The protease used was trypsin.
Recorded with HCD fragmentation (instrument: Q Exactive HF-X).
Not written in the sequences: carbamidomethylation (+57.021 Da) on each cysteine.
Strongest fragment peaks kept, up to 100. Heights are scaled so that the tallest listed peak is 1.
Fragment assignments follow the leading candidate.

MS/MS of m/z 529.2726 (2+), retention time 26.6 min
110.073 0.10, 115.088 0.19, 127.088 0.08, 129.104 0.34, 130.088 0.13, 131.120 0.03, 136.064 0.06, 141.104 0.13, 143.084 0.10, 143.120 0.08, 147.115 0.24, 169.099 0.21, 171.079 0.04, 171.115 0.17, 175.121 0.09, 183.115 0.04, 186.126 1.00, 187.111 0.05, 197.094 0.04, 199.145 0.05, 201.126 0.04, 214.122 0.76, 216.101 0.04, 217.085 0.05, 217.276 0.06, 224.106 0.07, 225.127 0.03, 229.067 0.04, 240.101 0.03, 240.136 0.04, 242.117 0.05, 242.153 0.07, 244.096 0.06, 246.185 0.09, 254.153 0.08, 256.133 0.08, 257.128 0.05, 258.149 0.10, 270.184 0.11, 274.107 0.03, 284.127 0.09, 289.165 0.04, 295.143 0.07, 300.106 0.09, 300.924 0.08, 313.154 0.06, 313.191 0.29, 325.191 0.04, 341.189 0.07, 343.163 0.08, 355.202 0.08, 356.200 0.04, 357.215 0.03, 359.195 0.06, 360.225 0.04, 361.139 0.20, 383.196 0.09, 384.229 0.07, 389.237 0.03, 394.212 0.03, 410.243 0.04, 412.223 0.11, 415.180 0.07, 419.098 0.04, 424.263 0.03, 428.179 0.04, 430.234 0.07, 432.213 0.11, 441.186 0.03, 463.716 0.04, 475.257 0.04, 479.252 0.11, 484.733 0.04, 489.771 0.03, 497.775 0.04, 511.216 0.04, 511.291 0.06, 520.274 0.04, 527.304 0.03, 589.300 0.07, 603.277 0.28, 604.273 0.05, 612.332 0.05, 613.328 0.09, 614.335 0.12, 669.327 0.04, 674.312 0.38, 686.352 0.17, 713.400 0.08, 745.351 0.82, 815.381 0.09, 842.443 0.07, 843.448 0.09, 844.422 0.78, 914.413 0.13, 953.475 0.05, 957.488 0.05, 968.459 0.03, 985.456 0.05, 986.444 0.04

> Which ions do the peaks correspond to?
y1 +R 175.121; y5 603.277; y6 +A 674.312; y7 +A 745.351; y8 +V 844.422; b2 +NV 214.122; b3 +V 313.191; b4 +A 384.229; y3-17 415.180; b2-17 197.094; a2 186.126; int AA-28 115.088; int AA 143.084; int VA-28 143.120; int VA 171.115; int VV 199.145; int VAA 242.153; int VVA 270.184

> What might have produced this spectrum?
NVVAAGNPCR (99%)

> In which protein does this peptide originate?
Acetyltransferase (MX635_07120, A0AAW8R914, Carnobacterium divergens), residues 170 to 179 (shared; other genes: 1).

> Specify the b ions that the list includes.
b2, b3 and b4.

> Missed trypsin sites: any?
Count: 0.

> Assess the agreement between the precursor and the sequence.
The m/z calculates to 529.2640, so the error is +16.2 ppm.